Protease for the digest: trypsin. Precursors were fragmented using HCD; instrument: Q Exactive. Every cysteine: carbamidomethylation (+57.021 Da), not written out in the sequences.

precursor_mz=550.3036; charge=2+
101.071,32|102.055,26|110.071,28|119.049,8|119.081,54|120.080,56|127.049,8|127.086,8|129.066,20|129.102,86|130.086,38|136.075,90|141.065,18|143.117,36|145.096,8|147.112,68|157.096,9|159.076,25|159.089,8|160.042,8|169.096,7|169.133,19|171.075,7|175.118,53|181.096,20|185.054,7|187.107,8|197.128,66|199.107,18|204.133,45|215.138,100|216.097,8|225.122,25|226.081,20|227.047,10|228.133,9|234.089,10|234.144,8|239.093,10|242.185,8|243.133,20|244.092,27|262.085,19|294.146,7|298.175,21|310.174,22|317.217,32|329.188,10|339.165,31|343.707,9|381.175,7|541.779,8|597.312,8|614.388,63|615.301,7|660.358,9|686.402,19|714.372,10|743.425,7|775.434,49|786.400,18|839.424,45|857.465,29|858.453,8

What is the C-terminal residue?
Lysine (K)

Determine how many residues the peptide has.
Length: 10 residues.

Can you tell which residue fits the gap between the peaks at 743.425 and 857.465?
That is a gap of 114.040, so it matches asparagine (N) (residue mass 114.043).

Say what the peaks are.
147.112,y1 +K
204.133,y2 +G
317.217,y3 +L
614.388,y6 +PTV
743.425,y7 +E
857.465,y8 +N
243.133,b2 +EI
129.102,y1-H2O
130.086,y1-NH3
187.107,y2-NH3
225.122,b2-H2O
339.165,b3-H2O
102.055,a1
215.138,a2
298.175,int PTV

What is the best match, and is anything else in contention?
EINEPTVLGK
Probability correct: 99%

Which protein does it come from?
von Willebrand factor A domain-containing protein DDB_G0286969 (DDB_G0286969, C7G046, Dictyostelium discoideum), residues 1787 to 1796.

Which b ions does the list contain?
b2.

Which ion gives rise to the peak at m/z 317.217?
The peak at m/z 317.217 belongs to y3, i.e. the last 3 residues (LGK), charge 1+.

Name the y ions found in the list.
y1, y2, y3, y6, y7 and y8.